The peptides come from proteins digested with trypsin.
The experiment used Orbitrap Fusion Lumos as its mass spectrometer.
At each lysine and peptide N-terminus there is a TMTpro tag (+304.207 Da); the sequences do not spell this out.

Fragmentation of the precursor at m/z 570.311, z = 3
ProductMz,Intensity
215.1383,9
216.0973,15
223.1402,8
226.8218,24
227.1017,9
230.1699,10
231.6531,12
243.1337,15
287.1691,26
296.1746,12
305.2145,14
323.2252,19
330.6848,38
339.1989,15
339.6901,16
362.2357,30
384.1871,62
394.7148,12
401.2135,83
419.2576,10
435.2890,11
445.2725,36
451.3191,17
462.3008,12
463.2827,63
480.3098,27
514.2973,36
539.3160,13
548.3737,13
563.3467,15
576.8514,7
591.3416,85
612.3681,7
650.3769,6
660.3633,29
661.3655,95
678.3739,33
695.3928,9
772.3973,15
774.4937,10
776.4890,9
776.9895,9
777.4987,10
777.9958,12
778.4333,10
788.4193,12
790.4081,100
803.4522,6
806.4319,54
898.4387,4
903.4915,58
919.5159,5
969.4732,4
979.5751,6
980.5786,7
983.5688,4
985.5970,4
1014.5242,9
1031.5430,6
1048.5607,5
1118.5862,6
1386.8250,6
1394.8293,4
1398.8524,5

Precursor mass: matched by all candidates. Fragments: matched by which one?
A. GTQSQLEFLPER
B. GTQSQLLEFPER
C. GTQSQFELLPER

A, namely GTQSQLEFLPER. Series b and y, matched ions: 14 for A, 11 for B and 10 for C.

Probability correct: 99%
Peak identities: y3 (401.2135) | y4 (514.2973) | y5 (661.3655) | y6 (790.4081) | y7 (903.4915) | y8 (1031.5430) | y9 (1118.5862) | b1 (362.2357) | b2 (463.2827) | b3 (591.3416) | b4 (678.3739) | b5 (806.4319) | b6 (919.5159) | b7 (1048.5607) | y3-NH3 (384.1871) | y6-H2O (772.3973) | y8-NH3 (1014.5242) | b2-H2O (445.2725) | b4-H2O (660.3633) | b5-H2O (788.4193) | a2 (435.2890) | a3 (563.3467) | a4 (650.3769) | a5 (778.4333) | int LE-CO (215.1383) | int QS (216.0973) | int PE (227.1017) | int LE (243.1337) | tag ion (305.2145)